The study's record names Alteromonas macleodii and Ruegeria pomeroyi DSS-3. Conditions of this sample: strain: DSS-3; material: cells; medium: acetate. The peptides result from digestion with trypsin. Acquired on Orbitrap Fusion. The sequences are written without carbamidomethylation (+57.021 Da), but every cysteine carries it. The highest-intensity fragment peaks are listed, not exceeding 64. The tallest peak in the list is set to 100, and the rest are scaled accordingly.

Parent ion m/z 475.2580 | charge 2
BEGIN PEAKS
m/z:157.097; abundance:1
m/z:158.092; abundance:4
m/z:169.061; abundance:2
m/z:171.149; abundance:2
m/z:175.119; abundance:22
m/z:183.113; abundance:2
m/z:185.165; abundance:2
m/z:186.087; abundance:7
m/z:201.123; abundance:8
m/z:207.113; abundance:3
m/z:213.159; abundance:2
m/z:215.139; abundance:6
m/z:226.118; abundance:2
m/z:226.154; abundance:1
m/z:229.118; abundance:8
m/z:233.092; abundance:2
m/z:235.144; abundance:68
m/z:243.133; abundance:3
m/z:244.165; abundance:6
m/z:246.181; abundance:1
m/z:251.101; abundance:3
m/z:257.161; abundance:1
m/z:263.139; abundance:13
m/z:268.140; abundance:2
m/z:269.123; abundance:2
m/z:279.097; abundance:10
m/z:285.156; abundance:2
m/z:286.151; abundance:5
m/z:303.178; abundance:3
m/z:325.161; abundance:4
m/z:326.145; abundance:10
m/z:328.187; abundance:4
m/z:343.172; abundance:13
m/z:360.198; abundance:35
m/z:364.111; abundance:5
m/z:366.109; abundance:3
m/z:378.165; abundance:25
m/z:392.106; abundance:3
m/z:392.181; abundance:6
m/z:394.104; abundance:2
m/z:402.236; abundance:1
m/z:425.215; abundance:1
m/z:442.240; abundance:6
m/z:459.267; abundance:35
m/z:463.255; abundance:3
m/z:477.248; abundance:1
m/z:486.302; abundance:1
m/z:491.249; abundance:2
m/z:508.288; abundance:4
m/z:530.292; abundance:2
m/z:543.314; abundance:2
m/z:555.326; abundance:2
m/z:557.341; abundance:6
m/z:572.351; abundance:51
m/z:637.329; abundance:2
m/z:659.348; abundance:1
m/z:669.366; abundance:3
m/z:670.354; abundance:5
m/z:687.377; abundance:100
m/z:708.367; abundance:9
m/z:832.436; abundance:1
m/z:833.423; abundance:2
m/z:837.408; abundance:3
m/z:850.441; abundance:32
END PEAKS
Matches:
1) VYDLVGQR: 99%
Molecular formula: C42H68N12O13; Calculated mass: 948.5029 Da; Matched intensity: 83%; Cleavages seen: 7 of 7; Neutral mass: 948.501 Da
Interpreted peaks: 157.097 -> internal-VG, 158.092 -> y1-NH3, 175.119 -> y1, 185.165 -> internal-LV-CO, 186.087 -> internal-GQ, 201.123 -> internal-DL-CO, 213.159 -> internal-LV, 229.118 -> internal-DL, 235.144 -> a2, 251.101 -> internal-YD-CO, 263.139 -> b2, 279.097 -> internal-YD, 285.156 -> internal-VGQ, 286.151 -> y2-NH3, 303.178 -> y2, 328.187 -> internal-DLV, 343.172 -> y3-NH3, 360.198 -> y3, 378.165 -> b3, 392.181 -> internal-YDL, 442.240 -> y4-NH3, 459.267 -> y4, 463.255 -> a4, 491.249 -> b4, 555.326 -> y5-NH3, 572.351 -> y5, 669.366 -> y6-H2O, 670.354 -> y6-NH3, 687.377 -> y6, 832.436 -> y7-H2O, 850.441 -> y7